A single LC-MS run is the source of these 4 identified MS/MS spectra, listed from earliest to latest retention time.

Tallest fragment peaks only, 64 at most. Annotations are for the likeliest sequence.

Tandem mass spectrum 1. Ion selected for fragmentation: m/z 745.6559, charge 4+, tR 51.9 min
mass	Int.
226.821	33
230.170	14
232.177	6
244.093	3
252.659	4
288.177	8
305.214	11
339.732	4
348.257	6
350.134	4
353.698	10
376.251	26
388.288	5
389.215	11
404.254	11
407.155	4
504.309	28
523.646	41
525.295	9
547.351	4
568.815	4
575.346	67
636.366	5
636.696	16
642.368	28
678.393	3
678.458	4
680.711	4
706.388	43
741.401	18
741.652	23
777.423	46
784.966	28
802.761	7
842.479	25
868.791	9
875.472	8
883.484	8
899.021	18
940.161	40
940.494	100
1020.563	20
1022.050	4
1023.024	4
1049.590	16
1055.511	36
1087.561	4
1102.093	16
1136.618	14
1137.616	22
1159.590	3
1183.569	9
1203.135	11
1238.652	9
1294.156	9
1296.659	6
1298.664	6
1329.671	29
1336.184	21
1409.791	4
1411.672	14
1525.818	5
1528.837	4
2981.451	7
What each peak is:
y3^3: 226.821
int(DQ): 244.093
tag ion: 305.214
y3^2: 339.732
a1: 348.257
int(AYD): 350.134
b1: 376.251
y4^2: 404.254
int(YDQ): 407.155
b2: 504.309
y8^3: 523.646
y6^2: 525.295
a3: 547.351
y7^2: 568.815
b3: 575.346
y11^3: 642.368
a4: 678.393
y3: 678.458
y12^3: 680.711
b4: 706.388
parent-NH3^4: 741.401
parent-NH3^4 isotope: 741.652
b5: 777.423
y8^2: 784.966
y9^2: 842.479
y17^3: 868.791
y10^2: 899.021
b6: 940.494
y12^2: 1020.563
y6: 1049.590
b7: 1055.511
y13^2: 1102.093
y7: 1136.618
y14^2: 1137.616
b8: 1183.569
y15^2: 1203.135
y16^2: 1238.652
y17-NH3^2: 1294.156
b9: 1296.659
b10: 1411.672
Best hit: [TMTpro]-AQAMAYDQIDK[TMTpro]SP[Oxidation]EEK[TMTpro]AR (99%)

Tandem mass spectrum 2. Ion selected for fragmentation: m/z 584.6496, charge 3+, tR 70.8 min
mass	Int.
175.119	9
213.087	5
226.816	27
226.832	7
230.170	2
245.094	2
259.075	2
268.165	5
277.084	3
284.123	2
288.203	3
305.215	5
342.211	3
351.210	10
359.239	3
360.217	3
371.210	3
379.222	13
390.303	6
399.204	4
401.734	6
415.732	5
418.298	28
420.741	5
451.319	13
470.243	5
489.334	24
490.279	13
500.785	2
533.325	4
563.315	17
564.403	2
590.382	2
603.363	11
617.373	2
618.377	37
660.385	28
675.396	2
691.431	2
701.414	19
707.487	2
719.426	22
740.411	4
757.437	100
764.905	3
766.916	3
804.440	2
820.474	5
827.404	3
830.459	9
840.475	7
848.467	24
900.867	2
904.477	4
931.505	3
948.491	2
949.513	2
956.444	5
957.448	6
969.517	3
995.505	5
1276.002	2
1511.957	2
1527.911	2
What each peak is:
y1: 175.119
int(M[Oxidation]P): 245.094
int(EM[Oxidation]-H2O): 259.075
int(PGL): 268.165
int(EM[Oxidation]): 277.084
y2: 288.203
tag ion: 305.215
y3-NH3: 342.211
y3: 359.239
y7^2: 379.222
a1: 390.303
int(PGLM): 399.204
b1: 418.298
int(PGLMA): 470.243
b2: 489.334
y4: 490.279
parent-CH4SO^3: 563.315
a3: 590.382
y5: 603.363
b3: 618.377
y6: 660.385
a4: 691.431
b4-H2O: 701.414
b4: 719.426
y7-NH3: 740.411
y7: 757.437
a5: 820.474
b5-H2O: 830.459
y8-CH4SO: 840.475
b5: 848.467
y8: 904.477
b6-CH4SO: 931.505
y9-CH4SO: 969.517
b6: 995.505
Best hit: [TMTpro]-IAETEM[Oxidation]PGLMALR (99%)

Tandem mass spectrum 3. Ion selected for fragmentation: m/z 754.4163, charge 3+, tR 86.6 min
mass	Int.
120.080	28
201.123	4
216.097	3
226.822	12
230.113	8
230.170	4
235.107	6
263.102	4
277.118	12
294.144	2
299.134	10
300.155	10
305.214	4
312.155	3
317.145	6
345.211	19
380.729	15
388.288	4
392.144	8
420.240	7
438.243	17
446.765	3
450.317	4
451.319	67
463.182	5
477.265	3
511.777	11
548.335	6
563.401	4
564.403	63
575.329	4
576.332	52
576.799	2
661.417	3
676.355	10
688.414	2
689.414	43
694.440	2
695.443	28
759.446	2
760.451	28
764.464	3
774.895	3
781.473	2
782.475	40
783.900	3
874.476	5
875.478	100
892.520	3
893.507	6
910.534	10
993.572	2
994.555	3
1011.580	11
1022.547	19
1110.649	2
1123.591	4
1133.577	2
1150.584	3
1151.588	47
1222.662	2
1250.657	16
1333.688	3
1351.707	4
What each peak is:
imm(F): 120.080
int(VT): 201.123
int(QS): 216.097
int(TQ): 230.113
int(DF-CO): 235.107
int(DF): 263.102
int(FE): 277.118
int(TQS-H2O): 299.134
int(IAD): 300.155
tag ion: 305.214
int(TQS): 317.145
int(DFE): 392.144
b1: 420.240
y5-H2O^2: 446.765
y1: 451.319
int(ADFE): 463.182
b2: 477.265
a3: 548.335
y2: 564.403
b3: 576.332
a4: 661.417
b4: 689.414
y3: 695.443
b5: 760.451
y4-H2O: 764.464
y4: 782.475
b6: 875.478
y5-H2O: 892.520
y5-NH3: 893.507
y5: 910.534
y6-H2O: 993.572
y6-NH3: 994.555
y6: 1011.580
b7: 1022.547
y7: 1110.649
a8: 1123.591
b8-H2O: 1133.577
b8: 1151.588
y8-NH3: 1222.662
b9: 1250.657
b10-H2O: 1333.688
b10: 1351.707
Best hit: [TMTpro]-DGVIADFEVTQSMLK[TMTpro] (99%)

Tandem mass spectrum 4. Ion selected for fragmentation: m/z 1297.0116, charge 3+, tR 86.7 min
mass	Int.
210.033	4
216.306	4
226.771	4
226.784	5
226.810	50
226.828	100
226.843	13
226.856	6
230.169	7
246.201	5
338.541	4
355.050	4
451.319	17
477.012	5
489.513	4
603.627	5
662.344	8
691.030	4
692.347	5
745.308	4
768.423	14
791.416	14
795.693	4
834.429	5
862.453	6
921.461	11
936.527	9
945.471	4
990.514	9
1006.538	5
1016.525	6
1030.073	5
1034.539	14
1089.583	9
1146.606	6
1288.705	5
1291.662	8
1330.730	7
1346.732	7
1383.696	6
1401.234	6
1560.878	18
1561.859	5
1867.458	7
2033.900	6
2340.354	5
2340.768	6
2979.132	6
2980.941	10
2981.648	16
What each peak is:
y1: 451.319
b4: 692.347
y4: 768.423
b5: 791.416
b6: 862.453
b7: 990.514
b8: 1089.583
b9: 1146.606
b11: 1330.730
y10: 1383.696
Best hit: [TMTpro]-GSNEVAQVGAISANNDK[TMTpro]EIGQMLADAMDK[TMTpro] (90%)
Probable co-eluting peptide: [TMTpro]-NAGDTASIPTIEAILNEEK[TMTpro] [z=2] - b4 662.344, b6 834.429, b7 921.461, y5 936.527, b8 1034.539, y11 1560.878

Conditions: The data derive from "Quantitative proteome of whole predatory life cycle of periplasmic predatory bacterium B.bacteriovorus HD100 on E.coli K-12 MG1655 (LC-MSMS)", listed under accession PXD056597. Taxon: Bdellovibrio bacteriovorus HD100. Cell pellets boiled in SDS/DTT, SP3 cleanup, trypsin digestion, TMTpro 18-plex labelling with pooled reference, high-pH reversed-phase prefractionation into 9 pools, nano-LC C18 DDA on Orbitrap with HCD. Sample conditions: strain: HD100 and K-12 MG1655; material: cell pellet; genotype: wild type; medium: Ca/HEPES buffer. Peptides were produced with trypsin as the protease. Data acquired on Orbitrap Fusion Lumos.